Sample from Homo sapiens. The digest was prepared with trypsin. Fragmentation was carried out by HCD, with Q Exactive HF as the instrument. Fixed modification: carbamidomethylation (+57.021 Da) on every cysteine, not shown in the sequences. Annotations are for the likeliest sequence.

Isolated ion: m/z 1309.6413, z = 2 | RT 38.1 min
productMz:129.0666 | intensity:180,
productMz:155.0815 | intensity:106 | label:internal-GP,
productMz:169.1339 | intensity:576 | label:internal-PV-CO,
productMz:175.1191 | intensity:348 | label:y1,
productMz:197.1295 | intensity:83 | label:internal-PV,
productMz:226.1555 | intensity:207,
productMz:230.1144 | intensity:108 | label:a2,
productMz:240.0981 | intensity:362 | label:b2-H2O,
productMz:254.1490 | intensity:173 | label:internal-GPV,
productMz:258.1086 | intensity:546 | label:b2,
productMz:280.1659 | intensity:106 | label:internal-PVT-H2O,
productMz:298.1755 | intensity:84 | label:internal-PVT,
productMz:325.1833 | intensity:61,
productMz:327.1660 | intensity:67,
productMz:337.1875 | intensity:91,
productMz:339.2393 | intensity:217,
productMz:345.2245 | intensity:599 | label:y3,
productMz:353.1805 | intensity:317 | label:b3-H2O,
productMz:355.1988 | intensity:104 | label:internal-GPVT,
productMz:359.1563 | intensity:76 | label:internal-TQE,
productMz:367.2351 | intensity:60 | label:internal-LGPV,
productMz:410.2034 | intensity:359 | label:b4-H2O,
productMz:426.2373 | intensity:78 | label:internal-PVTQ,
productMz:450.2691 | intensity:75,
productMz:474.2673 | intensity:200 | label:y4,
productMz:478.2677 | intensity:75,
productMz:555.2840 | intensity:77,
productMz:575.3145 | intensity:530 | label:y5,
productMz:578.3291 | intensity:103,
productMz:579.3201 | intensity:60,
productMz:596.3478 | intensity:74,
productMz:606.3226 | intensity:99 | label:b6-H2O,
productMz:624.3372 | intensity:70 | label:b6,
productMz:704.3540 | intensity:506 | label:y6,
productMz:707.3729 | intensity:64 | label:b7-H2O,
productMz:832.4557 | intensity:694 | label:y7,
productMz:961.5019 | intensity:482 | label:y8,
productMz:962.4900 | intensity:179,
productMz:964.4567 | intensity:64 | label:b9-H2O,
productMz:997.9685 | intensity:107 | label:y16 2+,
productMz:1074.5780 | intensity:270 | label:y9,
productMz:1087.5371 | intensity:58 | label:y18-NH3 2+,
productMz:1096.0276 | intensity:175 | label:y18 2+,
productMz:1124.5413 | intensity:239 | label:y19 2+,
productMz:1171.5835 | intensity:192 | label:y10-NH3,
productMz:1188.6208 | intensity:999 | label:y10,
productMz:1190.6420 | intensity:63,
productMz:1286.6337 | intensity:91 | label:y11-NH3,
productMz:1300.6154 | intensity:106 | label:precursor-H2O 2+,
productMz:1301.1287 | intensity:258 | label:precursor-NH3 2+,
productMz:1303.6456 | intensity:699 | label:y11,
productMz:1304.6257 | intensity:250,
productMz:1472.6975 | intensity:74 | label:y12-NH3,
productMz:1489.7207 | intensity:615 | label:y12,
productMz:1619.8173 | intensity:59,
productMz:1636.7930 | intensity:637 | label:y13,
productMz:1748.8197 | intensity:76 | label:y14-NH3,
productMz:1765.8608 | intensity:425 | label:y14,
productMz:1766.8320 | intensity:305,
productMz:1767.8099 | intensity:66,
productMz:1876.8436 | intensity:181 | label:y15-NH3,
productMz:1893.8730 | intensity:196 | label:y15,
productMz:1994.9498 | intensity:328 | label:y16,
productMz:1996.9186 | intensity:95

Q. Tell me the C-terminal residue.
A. Arginine, i.e. R.

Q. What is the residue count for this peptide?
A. 22 amino acid residues.

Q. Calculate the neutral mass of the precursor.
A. 2617.268 Da; that is (m/z − 1.00728) times 2.

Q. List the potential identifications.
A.
* EQLGPVTQEFWDNLEKETEGLR	99%